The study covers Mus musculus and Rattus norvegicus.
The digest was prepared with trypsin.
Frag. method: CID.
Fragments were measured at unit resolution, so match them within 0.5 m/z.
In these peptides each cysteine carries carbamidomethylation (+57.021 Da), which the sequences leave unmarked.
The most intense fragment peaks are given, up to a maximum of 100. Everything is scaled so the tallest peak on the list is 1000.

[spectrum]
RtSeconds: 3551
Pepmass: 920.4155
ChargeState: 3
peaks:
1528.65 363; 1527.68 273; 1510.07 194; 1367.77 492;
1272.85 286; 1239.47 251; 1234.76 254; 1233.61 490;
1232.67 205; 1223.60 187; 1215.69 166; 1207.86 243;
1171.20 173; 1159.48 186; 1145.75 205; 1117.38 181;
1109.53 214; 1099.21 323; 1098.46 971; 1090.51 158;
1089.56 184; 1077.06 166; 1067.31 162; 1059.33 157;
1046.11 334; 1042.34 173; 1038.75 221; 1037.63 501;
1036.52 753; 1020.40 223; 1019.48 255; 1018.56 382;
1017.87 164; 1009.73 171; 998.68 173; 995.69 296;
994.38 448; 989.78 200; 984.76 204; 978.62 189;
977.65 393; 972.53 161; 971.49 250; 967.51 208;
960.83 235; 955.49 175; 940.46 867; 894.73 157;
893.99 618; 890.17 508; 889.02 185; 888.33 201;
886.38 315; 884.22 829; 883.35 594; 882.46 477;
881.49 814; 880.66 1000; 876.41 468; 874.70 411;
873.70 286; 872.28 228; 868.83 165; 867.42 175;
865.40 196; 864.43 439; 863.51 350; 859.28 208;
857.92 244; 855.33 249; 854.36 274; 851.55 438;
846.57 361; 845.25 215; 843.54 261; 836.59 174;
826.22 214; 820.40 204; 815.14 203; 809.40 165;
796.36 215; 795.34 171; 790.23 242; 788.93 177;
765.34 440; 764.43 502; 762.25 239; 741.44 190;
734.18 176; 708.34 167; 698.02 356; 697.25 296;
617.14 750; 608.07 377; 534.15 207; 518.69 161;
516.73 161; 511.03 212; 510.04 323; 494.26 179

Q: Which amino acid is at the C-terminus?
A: The residue is lysine (K).

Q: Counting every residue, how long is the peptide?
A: The peptide has 25 residues.

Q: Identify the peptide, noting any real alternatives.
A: TNVSYCGVLDEECPVQGSGVNFEAK
Assignment confidence: almost certain, 99%

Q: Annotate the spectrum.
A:
494.26 → y4
764.43 → y7
851.55 → y8
1036.52 → y10
1232.67 → y12
617.14 → y12²⁺
826.22 → y15²⁺
883.35 → y16²⁺
1098.46 → y20²⁺
1272.85 → y23²⁺
994.38 → b9
1109.53 → b10
1367.77 → b12
1527.68 → b13
998.68 → b18²⁺
708.34 → b6-NH3
697.25 → y13²⁺ or a6
989.78 → y18²⁺ or b18-H2O²⁺
1017.87 → y19²⁺ or b19-H2O²⁺
1037.63 → y10 M+1

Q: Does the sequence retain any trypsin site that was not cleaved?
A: Zero missed sites.

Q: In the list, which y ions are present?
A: y4, y7, y8, y10, y12, y15, y16, y20 and y23.

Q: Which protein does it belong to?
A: Voltage-dependent L-type calcium channel subunit beta-3 (Cacnb3, P54285, Mus musculus), residues 66 to 90 (other genes whose proteins hold it: 1).

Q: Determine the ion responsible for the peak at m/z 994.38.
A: m/z 994.38 = b9; the first 9 residues (TNVSYCGVL), charge 1+.